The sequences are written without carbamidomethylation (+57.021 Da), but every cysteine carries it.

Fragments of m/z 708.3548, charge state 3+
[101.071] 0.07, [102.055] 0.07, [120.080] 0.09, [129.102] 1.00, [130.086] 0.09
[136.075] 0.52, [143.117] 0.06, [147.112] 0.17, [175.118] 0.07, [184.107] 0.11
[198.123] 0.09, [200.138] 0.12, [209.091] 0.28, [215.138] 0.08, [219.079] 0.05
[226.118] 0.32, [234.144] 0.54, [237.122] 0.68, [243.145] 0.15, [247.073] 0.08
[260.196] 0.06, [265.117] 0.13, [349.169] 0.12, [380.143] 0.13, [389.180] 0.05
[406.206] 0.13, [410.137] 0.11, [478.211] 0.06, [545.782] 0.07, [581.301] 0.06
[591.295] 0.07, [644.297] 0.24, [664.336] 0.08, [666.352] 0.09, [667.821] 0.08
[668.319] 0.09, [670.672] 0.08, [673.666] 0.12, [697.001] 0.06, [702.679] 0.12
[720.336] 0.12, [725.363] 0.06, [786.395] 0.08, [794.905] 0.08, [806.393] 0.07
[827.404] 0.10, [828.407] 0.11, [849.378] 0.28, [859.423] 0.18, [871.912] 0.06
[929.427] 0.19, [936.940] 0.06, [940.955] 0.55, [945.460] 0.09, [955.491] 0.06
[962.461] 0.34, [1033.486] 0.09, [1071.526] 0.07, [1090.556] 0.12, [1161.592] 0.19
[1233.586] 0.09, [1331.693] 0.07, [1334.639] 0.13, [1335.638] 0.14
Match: NKYEQEGIAKLEELEDSK (confidence 99%)
Modifications: none
Formula: C91H147N23O35
Theoretical neutral mass: 2122.0430 Da
Error: -0.2 ppm
Observed mass: 2122.043 Da
Residues the ladder does not order: N1-K2, Q5-E6, L11-E12
Annotation:
  147.112 y1
  234.144 y2
  349.169 y3
  478.211 y4
  591.295 y5
  720.336 y6
  1090.556 y9
  545.782 y9²⁺
  1331.693 y12
  666.352 y12²⁺
  794.905 y14²⁺
  859.423 y15²⁺
  940.955 y16²⁺
  243.145 b2
  406.206 b3
  849.378 b7
  962.461 b8
  1033.486 b9
  1161.592 b10
  581.301 b10²⁺
  945.460 b16²⁺
  129.102 y1-H2O
  130.086 y1-NH3
  786.395 y14-NH3²⁺
  226.118 b2-NH3
  389.180 b3-NH3
  936.940 b16-NH3²⁺
  702.679 precursor-NH3³⁺
  200.138 int AK
  101.071 imm Q
  102.055 imm E
  136.075 imm Y

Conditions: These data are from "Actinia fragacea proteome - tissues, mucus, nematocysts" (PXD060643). Taxonomy: Actinia fragacea. Conditions of this sample: material: nematocysts; extract: SDT buffer protein extract, trypsin digest. Protease used: trypsin. Instrument used: Q Exactive HF.